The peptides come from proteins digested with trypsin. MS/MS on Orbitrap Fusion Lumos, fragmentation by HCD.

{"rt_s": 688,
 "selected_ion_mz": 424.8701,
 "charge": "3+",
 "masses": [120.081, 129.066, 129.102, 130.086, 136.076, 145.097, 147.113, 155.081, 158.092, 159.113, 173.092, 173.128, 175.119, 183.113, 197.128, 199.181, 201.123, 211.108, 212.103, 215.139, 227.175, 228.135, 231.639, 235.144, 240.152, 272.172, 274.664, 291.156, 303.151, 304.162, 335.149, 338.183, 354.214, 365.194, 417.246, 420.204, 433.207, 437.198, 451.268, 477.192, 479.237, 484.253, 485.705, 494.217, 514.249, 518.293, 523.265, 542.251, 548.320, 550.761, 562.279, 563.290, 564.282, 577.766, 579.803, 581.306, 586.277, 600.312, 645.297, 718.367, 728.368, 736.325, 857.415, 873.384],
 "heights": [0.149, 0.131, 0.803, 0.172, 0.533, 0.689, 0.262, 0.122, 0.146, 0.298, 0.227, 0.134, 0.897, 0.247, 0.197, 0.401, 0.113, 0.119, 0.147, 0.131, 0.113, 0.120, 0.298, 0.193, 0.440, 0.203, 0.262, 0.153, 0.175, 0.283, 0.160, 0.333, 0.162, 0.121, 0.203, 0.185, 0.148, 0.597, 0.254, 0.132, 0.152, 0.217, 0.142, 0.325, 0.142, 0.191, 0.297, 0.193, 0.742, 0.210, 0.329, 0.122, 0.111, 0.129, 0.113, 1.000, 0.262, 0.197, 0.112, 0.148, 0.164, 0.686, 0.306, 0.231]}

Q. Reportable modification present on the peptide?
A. Yes, namely propionamide on C6 and carbamidomethylation on C9.

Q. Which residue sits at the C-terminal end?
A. Residue: arginine (R).

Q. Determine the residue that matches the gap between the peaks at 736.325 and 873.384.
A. Taking the difference yields 137.059, in agreement with histidine (H), residue mass 137.059.

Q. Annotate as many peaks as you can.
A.
175.119  y1
335.149  y2
562.279  y4
736.325  y5
873.384  y6
437.198  y6++
494.217  y7++
550.761  y8++
586.277  y9++
173.092  b2
158.092  y1-NH3
485.705  y7-NH3++
542.251  y8-NH3++
577.766  y9-NH3++
155.081  b2-H2O
145.097  a2
365.194  int. LNH

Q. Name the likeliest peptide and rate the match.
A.
1) TALNHC(pam)NLC(cam)R, 90%

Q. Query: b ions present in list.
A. b2.